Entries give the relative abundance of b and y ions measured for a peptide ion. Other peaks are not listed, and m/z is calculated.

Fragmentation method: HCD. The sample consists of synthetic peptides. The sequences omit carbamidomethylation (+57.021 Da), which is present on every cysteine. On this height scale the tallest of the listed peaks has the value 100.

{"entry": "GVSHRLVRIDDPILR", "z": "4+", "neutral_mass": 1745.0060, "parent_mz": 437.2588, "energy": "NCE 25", "mass": [157.097, 249.674, 288.203, 378.556, 416.898, 455.949, 498.340, 501.635, 524.639, 530.646, 624.844, 673.370], "RelativeIntensity": [4, 1, 6, 3, 21, 1, 13, 5, 3, 100, 5, 3], "label": ["b2", "y4^2", "y2", "b10^3", "b11^3", "y11^3", "y4", "y12^3", "b14^3", "y13^3", "b11^2", "b12^2"]}

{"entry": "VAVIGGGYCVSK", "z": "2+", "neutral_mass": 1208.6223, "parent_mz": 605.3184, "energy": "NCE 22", "mass": [147.113, 171.113, 234.145, 270.181, 333.213, 383.265, 440.287, 470.731, 493.244, 497.308, 520.266, 555.784, 656.307, 713.329, 770.350, 827.372, 940.456, 976.492, 1039.524, 1110.561], "RelativeIntensity": [3, 45, 8, 100, 2, 31, 11, 14, 3, 2, 35, 4, 2, 5, 22, 90, 42, 2, 10, 2], "label": ["y1", "b2", "y2", "b3", "y3", "b4", "b5", "y9^2", "y4", "b6", "y10^2", "y11^2", "y5", "y6", "y7", "y8", "y9", "b10", "y10", "y11"]}

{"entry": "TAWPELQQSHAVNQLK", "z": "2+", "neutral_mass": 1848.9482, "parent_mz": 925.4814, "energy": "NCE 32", "mass": [147.113, 173.092, 260.197, 359.171, 388.255, 456.224, 502.298, 601.367, 633.352, 672.404, 697.873, 698.351, 746.399, 809.463, 839.439, 896.495, 1024.553, 1152.612, 1249.596, 1265.696, 1348.664, 1394.739, 1491.791], "RelativeIntensity": [16, 13, 16, 14, 6, 7, 26, 12, 17, 16, 4, 6, 100, 13, 20, 25, 17, 13, 4, 14, 4, 7, 43], "label": ["y1", "b2", "y2", "b3", "y3", "b4", "y4", "y5", "y11^2", "y6", "y12^2", "b6", "y13^2", "y7", "y14^2", "y8", "y9", "y10", "b11", "y11", "b12", "y12", "y13"]}

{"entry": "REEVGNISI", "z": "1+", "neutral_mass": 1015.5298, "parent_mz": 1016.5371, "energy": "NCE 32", "mass": [286.151, 415.194, 514.262, 571.283, 685.326, 798.410, 885.442], "RelativeIntensity": [24, 100, 31, 35, 59, 45, 53], "label": ["b2", "b3", "b4", "b5", "b6", "b7", "b8"]}

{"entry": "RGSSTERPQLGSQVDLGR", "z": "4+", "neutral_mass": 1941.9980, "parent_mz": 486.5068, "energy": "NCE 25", "mass": [175.119, 230.629, 232.140, 280.164, 333.837, 344.193, 345.224, 371.532, 387.696, 388.194, 390.539, 419.550, 460.251, 495.259, 500.252, 556.794, 559.320, 585.305, 628.821, 687.378, 692.850, 742.384, 774.410, 799.898], "RelativeIntensity": [1, 2, 10, 4, 2, 1, 23, 2, 3, 1, 5, 7, 77, 2, 31, 16, 33, 40, 32, 4, 100, 5, 2, 6], "label": ["y1", "y4^2", "y2", "y5^2", "b9^3", "y6^2", "y3", "b10^3", "b7^2", "b4", "b11^3", "b12^3", "y4", "b14^3", "b9^2", "b10^2", "y5", "b11^2", "b12^2", "y6", "b13^2", "b14^2", "y7", "b15^2"]}

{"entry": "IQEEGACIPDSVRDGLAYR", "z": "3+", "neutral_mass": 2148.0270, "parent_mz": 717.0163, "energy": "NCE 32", "mass": [175.119, 242.150, 371.193, 500.235, 518.780, 576.294, 579.325, 624.820, 681.362, 694.352, 761.378, 796.896, 825.407, 889.928, 954.449, 1018.479, 1036.553], "RelativeIntensity": [8, 36, 9, 1, 29, 1, 15, 41, 14, 2, 27, 15, 56, 41, 100, 8, 3], "label": ["y1", "b2", "b3", "b4", "y9^2", "y10^2", "y5", "y11^2", "y12^2", "y6", "y13^2", "y14^2", "y15^2", "y16^2", "y17^2", "y18^2", "y9"]}

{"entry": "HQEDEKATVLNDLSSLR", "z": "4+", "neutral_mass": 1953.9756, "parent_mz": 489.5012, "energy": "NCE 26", "mass": [175.119, 231.637, 266.125, 288.203, 375.235, 419.688, 460.885, 462.267, 470.212, 510.194, 519.746, 527.590, 575.351, 576.288, 633.310, 639.237, 690.378, 690.823, 767.332, 804.421, 838.369], "RelativeIntensity": [4, 1, 4, 2, 17, 2, 5, 100, 5, 6, 26, 1, 11, 10, 5, 5, 9, 69, 2, 4, 1], "label": ["y1", "y4^2", "b2", "y2", "y3", "b7^2", "b12^3", "y4", "b8^2", "b4", "b9^2", "b14^3", "y5", "b10^2", "b11^2", "b5", "y6", "b12^2", "b6", "y7", "b7"]}